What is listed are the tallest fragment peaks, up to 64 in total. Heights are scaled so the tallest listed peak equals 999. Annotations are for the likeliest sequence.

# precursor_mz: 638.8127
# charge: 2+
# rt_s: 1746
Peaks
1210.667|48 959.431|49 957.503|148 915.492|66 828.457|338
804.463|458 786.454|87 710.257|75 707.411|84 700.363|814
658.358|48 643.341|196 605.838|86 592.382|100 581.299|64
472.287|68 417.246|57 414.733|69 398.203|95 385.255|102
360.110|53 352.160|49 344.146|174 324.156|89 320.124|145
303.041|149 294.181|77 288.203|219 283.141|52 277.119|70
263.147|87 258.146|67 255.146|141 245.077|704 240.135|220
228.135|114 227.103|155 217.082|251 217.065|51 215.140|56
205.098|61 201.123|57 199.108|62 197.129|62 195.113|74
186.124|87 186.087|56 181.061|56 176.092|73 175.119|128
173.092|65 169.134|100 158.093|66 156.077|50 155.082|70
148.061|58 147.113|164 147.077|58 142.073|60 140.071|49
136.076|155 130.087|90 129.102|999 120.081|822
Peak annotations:
175.119,y1 +R
288.203,y2 +L
417.246,y3 +E
643.341,y5 +PE
700.363,y6 +G
828.457,y7 +K
414.733,y7²⁺
957.503,y8 +E
581.299,y10²⁺ +GF
320.124,b3 +DGF
158.093,y1-NH3
120.081,immonium F
Ranking:
#1 DGFEKGPEELR (99%)
Modifications: none; Formula: C55H85N15O20; Calculated monoisotopic mass: 1275.6095 Da; Precursor mass error: +1.0 ppm; Cleavages seen: 8 of 10; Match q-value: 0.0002; Protein's organism: Homo sapiens; Specificity: one end was not made by the enzyme; Order not shown by the fragments: G2-F3, P7-E8

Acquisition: Sampled organism(s): Homo sapiens. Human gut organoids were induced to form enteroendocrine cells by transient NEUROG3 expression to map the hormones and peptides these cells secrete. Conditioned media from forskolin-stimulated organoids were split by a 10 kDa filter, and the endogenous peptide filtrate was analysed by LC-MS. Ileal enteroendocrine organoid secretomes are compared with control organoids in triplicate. Recorded for this sample: material: organoid conditioned medium; treatment: forskolin; dose: 10 µM; time: 24 h secretion after 5 days differentiation; extract: 10 kDa filtrate, endogenous peptides. The proteins had been digested by trypsin. For these measurements the instrument was Q Exactive HF and fragmentation was done by HCD.